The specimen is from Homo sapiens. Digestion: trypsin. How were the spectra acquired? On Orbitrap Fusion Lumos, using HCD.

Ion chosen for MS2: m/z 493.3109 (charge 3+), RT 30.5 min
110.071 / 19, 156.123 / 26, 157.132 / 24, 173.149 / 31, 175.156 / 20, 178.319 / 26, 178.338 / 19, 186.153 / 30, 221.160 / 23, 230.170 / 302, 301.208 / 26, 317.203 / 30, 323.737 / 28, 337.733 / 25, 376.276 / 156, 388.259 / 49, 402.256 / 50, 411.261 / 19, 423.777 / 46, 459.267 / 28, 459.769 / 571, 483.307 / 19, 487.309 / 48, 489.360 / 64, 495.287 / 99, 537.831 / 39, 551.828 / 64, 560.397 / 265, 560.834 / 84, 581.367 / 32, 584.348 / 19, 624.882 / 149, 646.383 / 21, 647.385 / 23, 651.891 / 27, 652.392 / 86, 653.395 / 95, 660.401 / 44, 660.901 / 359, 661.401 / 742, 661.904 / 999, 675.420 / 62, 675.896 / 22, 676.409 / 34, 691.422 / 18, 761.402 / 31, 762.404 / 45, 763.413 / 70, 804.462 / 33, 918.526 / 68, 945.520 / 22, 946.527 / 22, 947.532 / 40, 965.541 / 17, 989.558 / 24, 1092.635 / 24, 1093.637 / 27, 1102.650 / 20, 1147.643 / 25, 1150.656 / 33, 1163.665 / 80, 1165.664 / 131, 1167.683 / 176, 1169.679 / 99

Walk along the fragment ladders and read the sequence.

Since the precursor at m/z 493.3109 has charge 3+, its neutral mass is 1476.911 Da.

y series from the C-terminal end, starting value H2O + H+ (19.018):
y1 376.276: +357.258 = K(+229.16)
y2 489.360: +113.084 = L/I
y3 560.397: +71.037 = A
y4 675.420: +115.023 = D
y5 804.462: +129.042 = E
From the last y ion up to MH+: 673.46 = a mass that would fit K(+229.16) + S, after taking off the terminal +229.16

b series, reading in from the N-terminus, initial value a proton (1.007):
b1 317.203: +316.196 = S with the terminal +229.16
b(n) 918.526: +601.323 = an open gap
b(n) 989.558: +71.032 = A
b(n) 1102.650: +113.092 = L/I
Last b -> MH+ - H2O (whole peptide): 357.26 = K(+229.16)

From b 317.203, y 804.462 and the neutral mass: 357.26 = K(+229.16)

matched_peptide = [TMT6plex]-SK[TMT6plex]EDALK[TMT6plex]; calculated_mass = 1476.912 Da. These steps cannot tell L from I.

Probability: 99%
Identified fragments: 230.170: whole tag; 317.203: b1; 337.733: b2^2; 376.276: y1; 402.256: b3^2; 459.769: b4^2; 487.309: precursor-18^3; 489.360: y2; 495.287: b5^2; 551.828: b6^2; 560.397: y3; 581.367: y6^2; 675.420: y4; 804.462: y5; 918.526: b4; 989.558: b5; 1102.650: b6